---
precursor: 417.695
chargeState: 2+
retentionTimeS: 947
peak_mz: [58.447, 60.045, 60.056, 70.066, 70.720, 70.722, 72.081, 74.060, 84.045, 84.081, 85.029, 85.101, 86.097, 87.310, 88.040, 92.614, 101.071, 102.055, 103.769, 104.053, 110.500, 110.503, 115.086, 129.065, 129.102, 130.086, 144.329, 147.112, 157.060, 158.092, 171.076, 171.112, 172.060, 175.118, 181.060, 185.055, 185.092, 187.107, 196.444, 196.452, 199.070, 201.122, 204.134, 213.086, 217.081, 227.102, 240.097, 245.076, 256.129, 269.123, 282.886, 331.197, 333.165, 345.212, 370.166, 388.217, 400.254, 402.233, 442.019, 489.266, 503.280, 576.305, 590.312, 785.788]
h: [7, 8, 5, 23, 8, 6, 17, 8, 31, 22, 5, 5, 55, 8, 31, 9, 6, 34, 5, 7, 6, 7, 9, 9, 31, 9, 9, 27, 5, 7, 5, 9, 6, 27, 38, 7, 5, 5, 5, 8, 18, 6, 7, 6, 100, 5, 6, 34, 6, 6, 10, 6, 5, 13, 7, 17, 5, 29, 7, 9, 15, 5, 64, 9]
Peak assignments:
| m/z | ion |
|---|---|
| 147.112 | y1 +K |
| 331.197 | y3 +PS |
| 388.217 | y4 +G |
| 489.266 | y5 +T |
| 590.312 | y6 +T |
| 245.076 | b2 +DE |
| 129.102 | y1-H2O |
| 130.086 | y1-NH3 |
| 88.040 | a1 |
| 217.081 | a2 |
| 256.129 | int(TGP) |
| 60.045 | Imm-S |
| 70.066 | Imm-P |
| 74.060 | Imm-T |
| 84.045 | Imm-E-H2O |
| 84.081 | Imm-K-NH3 |
| 102.055 | Imm-E |
What it could be:
* DETTGPSK: 95%
Theoretical neutral mass: 833.3767 Da
Taxon: Sparus aurata

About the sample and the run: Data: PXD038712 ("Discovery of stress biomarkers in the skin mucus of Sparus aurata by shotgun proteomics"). Sample origin: Sparus aurata. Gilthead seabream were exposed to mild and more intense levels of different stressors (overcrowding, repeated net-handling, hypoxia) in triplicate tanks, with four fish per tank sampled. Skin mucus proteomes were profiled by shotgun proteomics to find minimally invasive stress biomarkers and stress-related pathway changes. Sample conditions: material: skin mucus; treatment: hypoxia. Cleavage enzyme: trypsin. The data come from Q Exactive.